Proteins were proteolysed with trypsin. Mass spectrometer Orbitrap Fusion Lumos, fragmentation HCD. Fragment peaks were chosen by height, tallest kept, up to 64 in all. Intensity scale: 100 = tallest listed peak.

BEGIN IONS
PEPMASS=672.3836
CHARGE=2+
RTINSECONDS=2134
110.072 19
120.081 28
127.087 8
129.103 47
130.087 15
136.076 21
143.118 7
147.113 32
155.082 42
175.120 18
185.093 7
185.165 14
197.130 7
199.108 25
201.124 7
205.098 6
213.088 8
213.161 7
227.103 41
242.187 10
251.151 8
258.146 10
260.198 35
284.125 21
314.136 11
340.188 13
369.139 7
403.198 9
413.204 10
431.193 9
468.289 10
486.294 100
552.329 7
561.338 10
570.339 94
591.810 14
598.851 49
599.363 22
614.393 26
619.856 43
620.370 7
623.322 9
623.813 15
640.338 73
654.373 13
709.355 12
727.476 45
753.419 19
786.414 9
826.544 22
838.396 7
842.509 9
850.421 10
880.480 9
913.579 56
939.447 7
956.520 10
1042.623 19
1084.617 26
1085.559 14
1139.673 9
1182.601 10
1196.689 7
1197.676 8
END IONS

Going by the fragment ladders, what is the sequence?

For precursor m/z 672.3836 and charge 2+: neutral mass 1342.753 Da.

y series, read from the C-terminus, beginning at water plus a proton (19.018):
y1 147.113: +128.095 = K
y2 260.198: +113.085 = L/I
y4 486.294: +226.096 = perhaps E + P (order unknown)
y5 614.393: +128.099 = K
y6 727.476: +113.083 = L/I
y7 826.544: +99.068 = V
y8 913.579: +87.035 = S
y9 1042.623: +129.044 = E
y10 1139.673: +97.050 = P
y11 1196.689: +57.016 = G
Gap from the last y ion to MH+: 147.07 = F

The b series is read from the N-terminus and starts from a proton (1.007):
b2 205.098: +204.091 = perhaps F + G (order unknown)
b4 431.193: +226.095 = perhaps E + P (order unknown)

So far the sequence reads FGPESVLK{226.096}LK, with masses in place of the unread parts. Read L as L or I.

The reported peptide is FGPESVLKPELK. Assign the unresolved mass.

- PE: calculated 226.095, observed 226.096
The whole peptide comes to 1342.750 Da, against 1342.753 measured.

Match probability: 0.99
Ions assigned: 120.081: immonium F, 127.087: internal-GP-28, 129.103: y1-18, 130.087: y1-17, 147.113: y1, 155.082: internal-GP, 185.165: internal-VL-28, 199.108: internal-PE-28, 205.098: b2, 213.161: internal-VL, 227.103: internal-PE, 242.187: y2-18, 260.198: y2, 284.125: internal-GPE, 314.136: internal-PES, 340.188: internal-PEL, 403.198: a4, 413.204: internal-PESV, 431.193: b4, 468.289: y4-18, 486.294: y4, 561.338: y10-18(2+), 570.339: y10(2+), 598.851: y11(2+), 614.393: y5, 727.476: y6, 826.544: y7, 913.579: y8, 1042.623: y9, 1139.673: y10, 1196.689: y11